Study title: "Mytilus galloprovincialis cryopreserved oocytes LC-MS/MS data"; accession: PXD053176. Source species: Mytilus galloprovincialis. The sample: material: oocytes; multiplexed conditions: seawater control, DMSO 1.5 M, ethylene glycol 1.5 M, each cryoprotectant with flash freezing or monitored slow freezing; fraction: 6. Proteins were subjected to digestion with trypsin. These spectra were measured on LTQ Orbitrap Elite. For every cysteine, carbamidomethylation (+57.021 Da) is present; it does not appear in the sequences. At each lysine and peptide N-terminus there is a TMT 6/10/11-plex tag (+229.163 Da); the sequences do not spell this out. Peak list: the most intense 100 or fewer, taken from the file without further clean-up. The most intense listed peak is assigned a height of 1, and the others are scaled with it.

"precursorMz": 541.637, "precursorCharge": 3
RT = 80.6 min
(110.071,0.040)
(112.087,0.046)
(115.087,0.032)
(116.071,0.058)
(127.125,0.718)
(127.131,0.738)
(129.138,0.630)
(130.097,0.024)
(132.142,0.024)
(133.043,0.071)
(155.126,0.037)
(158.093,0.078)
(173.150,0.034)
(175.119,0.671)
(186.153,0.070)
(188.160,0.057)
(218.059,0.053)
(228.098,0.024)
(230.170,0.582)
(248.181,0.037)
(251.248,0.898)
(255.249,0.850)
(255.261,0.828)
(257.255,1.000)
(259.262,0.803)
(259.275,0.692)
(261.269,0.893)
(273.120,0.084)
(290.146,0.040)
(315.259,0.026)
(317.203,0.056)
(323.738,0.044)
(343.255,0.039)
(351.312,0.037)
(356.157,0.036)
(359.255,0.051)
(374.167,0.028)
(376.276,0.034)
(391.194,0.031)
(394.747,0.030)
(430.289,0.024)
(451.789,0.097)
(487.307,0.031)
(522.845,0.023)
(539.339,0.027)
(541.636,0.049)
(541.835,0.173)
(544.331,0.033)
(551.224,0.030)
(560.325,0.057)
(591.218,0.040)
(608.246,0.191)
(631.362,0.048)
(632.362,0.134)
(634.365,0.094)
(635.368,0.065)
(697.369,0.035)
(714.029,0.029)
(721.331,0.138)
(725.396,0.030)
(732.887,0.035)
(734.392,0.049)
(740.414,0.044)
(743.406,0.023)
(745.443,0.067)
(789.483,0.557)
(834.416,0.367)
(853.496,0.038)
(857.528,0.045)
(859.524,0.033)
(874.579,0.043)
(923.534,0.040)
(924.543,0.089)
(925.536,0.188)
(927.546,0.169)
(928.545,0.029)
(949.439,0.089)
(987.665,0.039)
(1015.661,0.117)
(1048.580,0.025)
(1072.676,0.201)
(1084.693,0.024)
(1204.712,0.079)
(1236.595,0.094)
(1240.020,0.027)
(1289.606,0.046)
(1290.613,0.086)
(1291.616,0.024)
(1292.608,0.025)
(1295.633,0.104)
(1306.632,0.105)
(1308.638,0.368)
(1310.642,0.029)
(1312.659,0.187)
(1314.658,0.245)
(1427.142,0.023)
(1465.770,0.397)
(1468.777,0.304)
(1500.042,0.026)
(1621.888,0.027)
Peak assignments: 127.131 = tag reporter, 127.125 = tag reporter, 175.119 = y1, 129.138 = tag reporter, 230.170 = cleaved tag, 789.483 = b3, 834.416 = y7, 1072.676 = b6, 608.246 = y5, 721.331 = y6, 1015.661 = b5, 451.789 = b4 2+, 949.439 = y8, 273.120 = y2-NH3, 158.093 = y1-NH3, 133.043 = immonium C(cam), 317.203 = b1, 541.636 = precursor 3+, 112.087 = immonium R-NH3, 290.146 = y2, 591.218 = y5-NH3, 987.665 = a5, 391.194 = y3, 551.224 = y4, 374.167 = y3-NH3
Candidate peptides:
#1 SKDLLGCTDR: 99%
Elemental formula: C62[13C]8H121N17[15N]2O22S | Theoretical neutral mass: 1621.8863 Da | Bond coverage: 9 of 9 | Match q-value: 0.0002 | Order not fixed by the main ion series: none